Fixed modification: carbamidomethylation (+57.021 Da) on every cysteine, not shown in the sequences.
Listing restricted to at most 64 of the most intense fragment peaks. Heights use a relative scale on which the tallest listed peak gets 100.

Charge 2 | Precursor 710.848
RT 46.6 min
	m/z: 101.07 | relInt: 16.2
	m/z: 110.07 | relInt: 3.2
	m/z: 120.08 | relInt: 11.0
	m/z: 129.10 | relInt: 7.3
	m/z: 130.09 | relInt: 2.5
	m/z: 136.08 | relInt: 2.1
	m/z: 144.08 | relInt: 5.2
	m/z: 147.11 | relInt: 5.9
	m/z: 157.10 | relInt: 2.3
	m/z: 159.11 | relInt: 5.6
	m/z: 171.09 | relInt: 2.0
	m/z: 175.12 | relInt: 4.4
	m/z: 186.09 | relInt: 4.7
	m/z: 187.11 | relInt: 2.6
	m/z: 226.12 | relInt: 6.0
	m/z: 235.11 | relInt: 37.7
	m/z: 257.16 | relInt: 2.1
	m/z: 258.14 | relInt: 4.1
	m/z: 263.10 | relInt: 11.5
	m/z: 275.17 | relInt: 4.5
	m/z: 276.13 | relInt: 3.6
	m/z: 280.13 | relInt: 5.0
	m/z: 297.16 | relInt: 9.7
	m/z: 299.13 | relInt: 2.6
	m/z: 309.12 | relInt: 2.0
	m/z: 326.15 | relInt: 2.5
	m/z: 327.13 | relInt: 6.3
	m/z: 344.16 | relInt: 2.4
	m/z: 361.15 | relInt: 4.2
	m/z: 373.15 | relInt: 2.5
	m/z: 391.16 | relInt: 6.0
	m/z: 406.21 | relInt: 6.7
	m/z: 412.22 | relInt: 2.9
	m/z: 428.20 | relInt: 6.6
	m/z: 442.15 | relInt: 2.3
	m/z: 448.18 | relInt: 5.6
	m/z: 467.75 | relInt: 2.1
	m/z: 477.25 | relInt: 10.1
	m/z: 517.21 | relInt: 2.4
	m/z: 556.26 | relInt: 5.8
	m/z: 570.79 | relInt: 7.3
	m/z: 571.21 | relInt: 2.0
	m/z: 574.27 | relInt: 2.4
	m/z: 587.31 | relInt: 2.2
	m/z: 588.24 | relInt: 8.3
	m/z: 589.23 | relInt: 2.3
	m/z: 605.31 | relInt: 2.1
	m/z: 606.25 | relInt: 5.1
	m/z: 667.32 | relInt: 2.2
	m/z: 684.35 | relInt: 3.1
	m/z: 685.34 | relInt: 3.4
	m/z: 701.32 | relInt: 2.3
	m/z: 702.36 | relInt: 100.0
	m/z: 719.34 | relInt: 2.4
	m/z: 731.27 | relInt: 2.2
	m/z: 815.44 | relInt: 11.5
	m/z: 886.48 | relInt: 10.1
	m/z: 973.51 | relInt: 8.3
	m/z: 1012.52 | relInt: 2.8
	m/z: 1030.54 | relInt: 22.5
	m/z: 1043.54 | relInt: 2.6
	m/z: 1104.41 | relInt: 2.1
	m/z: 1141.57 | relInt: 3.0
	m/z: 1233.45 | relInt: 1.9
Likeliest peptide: DFQGSAIPQAMQK (prob. 99%)
Molecular formula: C61H97N17O20S | Calculated monoisotopic mass: 1419.6816 Da | Explained intensity: 82% | Bond coverage: 11 of 12 | Source protein: Prostaglandin reductase 3 (PTGR3, Q8N4Q0) | Organism: Homo sapiens | Precursor neutral mass: 1419.681 Da | Stretches of unproven order: D1-F2
Fragment matches: {"147.11": "y1", "275.17": "y2", "406.21": "y3", "477.25": "y4", "605.31": "y5", "702.36": "y6", "815.44": "y7", "886.48": "y8", "973.51": "y9", "1030.54": "y10", "263.10": "b2", "391.16": "b3", "448.18": "b4", "606.25": "b6", "719.34": "b7", "129.10": "y1-18", "130.09": "y1-17", "257.16": "y2-18", "258.14": "y2-17", "685.34": "y6-17", "1012.52": "y10-18", "1141.57": "y11-17", "570.79": "y11-18^2", "373.15": "b3-18", "517.21": "b5-18", "588.24": "b6-18", "701.32": "b7-18", "235.11": "a2", "186.09": "int QG", "226.12": "int PQ", "276.13": "int FQ", "297.16": "int PQA", "344.16": "int QGSA", "428.20": "int PQAM", "556.26": "int PQAMQ", "101.07": "imm Q", "120.08": "imm F"}

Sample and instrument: The sample is from Homo sapiens. Fragmentation: HCD.